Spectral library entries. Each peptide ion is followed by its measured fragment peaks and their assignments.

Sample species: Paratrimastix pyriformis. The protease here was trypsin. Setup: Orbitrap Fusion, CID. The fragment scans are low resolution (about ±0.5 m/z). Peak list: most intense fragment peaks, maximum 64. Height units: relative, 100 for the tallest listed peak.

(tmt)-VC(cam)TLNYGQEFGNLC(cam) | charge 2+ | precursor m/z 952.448
292.21 ... 3.5 (y2)
432.23 ... 1.3
433.36 ... 1.5
446.20 ... 1.6
463.28 ... 4.4 (y4)
590.20 ... 2.1 (b3)
593.34 ... 3.4 (y5-NH3)
610.16 ... 6.1 (y5)
611.14 ... 4.1
647.97 ... 2.0
703.33 ... 5.6 (b4)
704.24 ... 2.8 (b4 13C)
721.99 ... 3.2
739.32 ... 4.8 (y6)
740.44 ... 1.7 (y6 13C)
776.13 ... 1.4
783.90 ... 1.8
796.32 ... 1.7
798.52 ... 3.0
807.27 ... 1.7
817.42 ... 7.9 (b5)
818.61 ... 5.0 (b5 13C)
821.04 ... 2.0
841.53 ... 1.2
855.05 ... 7.3
863.83 ... 100.0
865.08 ... 6.8
893.20 ... 1.4
894.96 ... 1.3
903.63 ... 5.0
907.22 ... 1.5
908.04 ... 2.7
921.18 ... 2.7
924.28 ... 6.7 (y8)
925.74 ... 3.0
934.27 ... 1.6
935.45 ... 9.9
938.04 ... 1.3
942.30 ... 2.9
943.84 ... 7.5
944.70 ... 2.6
980.44 ... 7.3 (b6)
981.58 ... 7.5
1037.63 ... 1.6
1071.61 ... 1.2
1087.41 ... 2.6 (y9)
1088.48 ... 3.7
1165.71 ... 6.1 (b8)
1166.70 ... 8.2
1201.57 ... 1.6
1202.55 ... 3.4
1294.73 ... 8.9 (b9)
1295.72 ... 13.0
1297.60 ... 1.3
1298.72 ... 1.4
1413.76 ... 1.6
1425.78 ... 1.4
1441.89 ... 5.0 (b10)
1442.84 ... 13.4
1444.41 ... 1.3
1498.81 ... 1.5
1499.79 ... 2.0
1613.87 ... 5.9
1726.97 ... 1.5
Assignment confidence: secure

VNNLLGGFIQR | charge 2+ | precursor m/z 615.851
175.16 ... 1.6 (y1)
197.10 ... 1.8
214.17 ... 5.9 (b2)
229.12 ... 1.9
230.10 ... 1.5
303.25 ... 6.8 (y2)
328.13 ... 10.4 (b3)
341.14 ... 1.6
342.19 ... 5.2
370.26 ... 2.7
379.26 ... 1.2
396.31 ... 2.5
407.18 ... 1.5
413.31 ... 9.9 (a4)
416.22 ... 8.8 (y3)
424.04 ... 4.2
438.34 ... 3.7
440.24 ... 1.2
441.25 ... 22.5 (b4)
442.06 ... 1.4 (b4 13C)
455.22 ... 6.8
509.42 ... 5.4 (y9^2+)
520.17 ... 6.1
526.37 ... 5.6 (a5)
537.23 ... 18.4 (b5-NH3)
553.68 ... 1.6
554.30 ... 32.3 (b5)
555.31 ... 2.7 (b5 13C)
562.28 ... 1.4
563.26 ... 5.3 (y4)
566.36 ... 4.0 (y10^2+)
567.44 ... 1.2
577.21 ... 2.4
583.56 ... 2.8
593.26 ... 1.8
594.34 ... 11.9 (b6-NH3)
595.60 ... 2.8
598.37 ... 8.7
599.19 ... 1.5
599.89 ... 1.4
607.13 ... 34.4 (parent-H2O^2+)
620.17 ... 1.5
634.28 ... 2.4
651.33 ... 4.0 (b7-NH3)
660.06 ... 1.8
675.94 ... 1.4
676.72 ... 2.1
677.38 ... 100.0 (y6)
695.56 ... 1.5
750.10 ... 1.6
790.45 ... 63.9 (y7)
791.72 ... 5.2
798.52 ... 5.1 (b8-NH3)
801.16 ... 1.7
815.42 ... 2.4 (b8)
846.48 ... 1.4
903.64 ... 9.5 (y8)
911.46 ... 3.2 (b9-NH3)
928.43 ... 3.6 (b9)
1001.58 ... 1.2
1017.63 ... 9.1 (y9)
1056.78 ... 4.8
1073.54 ... 1.8
1142.72 ... 2.2
Assignment confidence: secure